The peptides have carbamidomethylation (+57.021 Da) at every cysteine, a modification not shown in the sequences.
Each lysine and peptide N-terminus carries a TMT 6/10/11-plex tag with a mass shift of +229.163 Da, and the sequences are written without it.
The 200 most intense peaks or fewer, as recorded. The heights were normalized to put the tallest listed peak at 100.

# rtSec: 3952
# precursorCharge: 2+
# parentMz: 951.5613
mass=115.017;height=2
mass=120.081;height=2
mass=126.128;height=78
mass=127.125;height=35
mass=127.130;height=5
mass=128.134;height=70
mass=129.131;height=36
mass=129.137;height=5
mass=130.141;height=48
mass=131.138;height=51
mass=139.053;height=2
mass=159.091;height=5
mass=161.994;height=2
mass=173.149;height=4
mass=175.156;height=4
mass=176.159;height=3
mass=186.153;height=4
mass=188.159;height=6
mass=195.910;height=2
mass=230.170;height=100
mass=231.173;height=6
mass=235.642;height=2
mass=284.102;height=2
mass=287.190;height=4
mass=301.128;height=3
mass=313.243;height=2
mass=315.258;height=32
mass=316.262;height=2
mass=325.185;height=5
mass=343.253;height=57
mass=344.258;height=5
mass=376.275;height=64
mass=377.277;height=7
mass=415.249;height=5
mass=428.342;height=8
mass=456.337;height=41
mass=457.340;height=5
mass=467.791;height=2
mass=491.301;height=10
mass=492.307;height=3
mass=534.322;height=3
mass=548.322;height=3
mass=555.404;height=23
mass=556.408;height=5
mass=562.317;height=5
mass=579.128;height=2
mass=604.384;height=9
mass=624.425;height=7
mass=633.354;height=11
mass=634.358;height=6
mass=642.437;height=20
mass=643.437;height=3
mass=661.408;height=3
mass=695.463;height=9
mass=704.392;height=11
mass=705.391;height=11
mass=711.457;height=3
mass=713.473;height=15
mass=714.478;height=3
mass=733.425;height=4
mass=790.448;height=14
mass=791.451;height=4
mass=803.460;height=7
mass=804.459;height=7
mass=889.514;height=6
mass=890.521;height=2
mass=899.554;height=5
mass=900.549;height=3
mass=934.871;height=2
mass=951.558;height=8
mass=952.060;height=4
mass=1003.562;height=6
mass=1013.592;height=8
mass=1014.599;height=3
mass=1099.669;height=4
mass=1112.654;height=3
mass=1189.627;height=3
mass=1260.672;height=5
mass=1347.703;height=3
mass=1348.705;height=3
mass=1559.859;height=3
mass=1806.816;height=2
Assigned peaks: {"230.170": "tag ion", "126.128": "reporter ion", "128.134": "reporter ion", "376.275": "y1", "343.253": "b1", "131.138": "reporter ion", "130.141": "reporter ion", "456.337": "b2", "129.131": "reporter ion", "127.125": "reporter ion", "315.258": "a1", "555.404": "b3", "642.437": "b4", "713.473": "b5", "790.448": "y5", "491.301": "y2", "604.384": "y3", "695.463": "b5-18", "951.558": "precursor^2", "1013.592": "b7", "428.342": "a2", "624.425": "b4-18", "377.277": "y1+i", "889.514": "y6", "231.173": "tag ion+i", "1003.562": "y7", "159.091": "W immonium", "1260.672": "y9", "899.554": "b6", "344.258": "b1+i", "129.137": "reporter ion", "457.340": "b2+i", "127.130": "reporter ion", "556.408": "b3+i", "733.425": "y4", "791.451": "y5+i", "952.060": "precursor^2+i", "1347.703": "y10", "1112.654": "b8", "1189.627": "y8", "643.437": "b4+i", "1348.705": "y10+i", "1559.859": "y12", "1014.599": "b7+i", "301.128": "int WN", "492.307": "y2+i", "714.478": "b5+i", "316.262": "a1+i", "890.521": "y6+i"}
Candidates, best first: {"IIVSAWNVGELDK": "near certain"}
PTMs: only the fixed ones; Chemical formula: C82[13C]8H146N18[15N]2O24; Calculated monoisotopic mass: 1901.1028 Da; Share of listed intensity explained: 86%; Backbone bonds with an ion: 12 of 12; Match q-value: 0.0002; Order not fixed by the main ion series: none

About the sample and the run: Enzymatic digestion was performed using trypsin.